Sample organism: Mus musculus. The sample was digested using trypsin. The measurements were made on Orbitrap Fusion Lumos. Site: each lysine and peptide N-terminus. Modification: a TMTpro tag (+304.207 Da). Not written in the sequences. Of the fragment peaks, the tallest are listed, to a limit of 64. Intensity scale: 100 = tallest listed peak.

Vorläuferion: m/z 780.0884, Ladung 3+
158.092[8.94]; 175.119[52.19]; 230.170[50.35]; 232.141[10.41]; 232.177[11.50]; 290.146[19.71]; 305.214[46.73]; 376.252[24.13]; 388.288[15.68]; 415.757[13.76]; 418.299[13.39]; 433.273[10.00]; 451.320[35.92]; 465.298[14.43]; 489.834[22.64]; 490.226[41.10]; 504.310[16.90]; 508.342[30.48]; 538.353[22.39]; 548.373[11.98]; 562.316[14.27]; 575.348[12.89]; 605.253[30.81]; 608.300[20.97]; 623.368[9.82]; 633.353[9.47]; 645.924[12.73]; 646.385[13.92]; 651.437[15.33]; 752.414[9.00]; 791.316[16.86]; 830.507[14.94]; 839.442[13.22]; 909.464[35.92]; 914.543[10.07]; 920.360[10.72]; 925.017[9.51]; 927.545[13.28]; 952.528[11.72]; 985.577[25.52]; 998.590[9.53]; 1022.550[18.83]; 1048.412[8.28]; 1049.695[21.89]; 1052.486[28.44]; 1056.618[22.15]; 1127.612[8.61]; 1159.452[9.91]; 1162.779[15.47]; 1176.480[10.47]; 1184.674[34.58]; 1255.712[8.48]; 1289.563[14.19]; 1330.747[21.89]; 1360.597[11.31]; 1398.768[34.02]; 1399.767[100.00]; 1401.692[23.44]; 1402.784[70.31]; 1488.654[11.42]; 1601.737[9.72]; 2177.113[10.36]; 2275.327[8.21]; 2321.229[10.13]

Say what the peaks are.
y(1) 175.119; y(2) 290.146; y(4) 490.226; y(5) 605.253; y(7) 791.316; y(8) 920.360; y(9) 1048.412; y(10) 1176.480; y(11) 1289.563; y(12) 1360.597; y(13) 1488.654; y(14) 1601.737; b(3)++ 489.834; b(4) 1049.695; b(5) 1162.779; b(6)++ 645.924; b(11)++ 925.017; y(1)-NH3 158.092; y(10)-NH3 1159.452; whole tag 305.214

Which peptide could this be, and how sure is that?
  KIQALQQQ(+0.98)ADDAEDR: confident, 98%

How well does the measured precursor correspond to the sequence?
With a calculated m/z of 780.0880, the error comes to +0.5 ppm.